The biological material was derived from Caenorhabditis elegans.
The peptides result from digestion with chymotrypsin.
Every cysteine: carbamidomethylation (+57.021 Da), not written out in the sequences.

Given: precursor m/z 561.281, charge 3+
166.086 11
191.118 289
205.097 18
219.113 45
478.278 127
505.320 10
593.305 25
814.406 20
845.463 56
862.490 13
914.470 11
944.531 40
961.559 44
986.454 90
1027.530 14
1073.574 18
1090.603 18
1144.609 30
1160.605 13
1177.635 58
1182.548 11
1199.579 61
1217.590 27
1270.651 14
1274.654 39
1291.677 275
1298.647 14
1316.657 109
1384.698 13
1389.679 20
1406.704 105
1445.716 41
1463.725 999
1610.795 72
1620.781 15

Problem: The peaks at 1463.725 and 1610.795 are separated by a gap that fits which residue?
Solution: Spacing 147.070 -> phenylalanine (F), residue mass 147.068.

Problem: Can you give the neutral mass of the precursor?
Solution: Multiplying (m/z − 1.00728) by 3 gives a neutral mass of 1680.821 Da.

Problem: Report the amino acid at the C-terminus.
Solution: F (phenylalanine).

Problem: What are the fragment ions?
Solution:
- 166.086: y1 +F
- 478.278: y4 +GRV
- 593.305: y5 +D
- 862.490: y7 +IR
- 961.559: y8 +V
- 1090.603: y9 +E
- 1177.635: y10 +S
- 1291.677: y11 +N
- 1406.704: y12 +D
- 1463.725: y13 +G
- 1610.795: y14 +F
- 219.113: b2 +AF
- 845.463: y7-NH3
- 944.531: y8-NH3
- 1073.574: y9-NH3
- 1160.605: y10-NH3
- 1274.654: y11-NH3
- 1389.679: y12-NH3
- 1445.716: y13-H2O
- 191.118: a2
- 205.097: int(FG)

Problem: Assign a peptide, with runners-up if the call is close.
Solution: AFGDNSEVIRDGRVF
Confidence: very high, 99%

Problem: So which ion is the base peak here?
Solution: The signal at m/z 1463.725 corresponds to y13, namely the last 13 residues (GDNSEVIRDGRVF), charge 1+.

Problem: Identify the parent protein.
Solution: Aspartate aminotransferase (got-2.1, O01804), residues 103 to 117.

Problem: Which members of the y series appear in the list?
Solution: y1, y4, y5, y7, y8, y9, y10, y11, y12, y13 and y14.

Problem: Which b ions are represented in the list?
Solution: b2.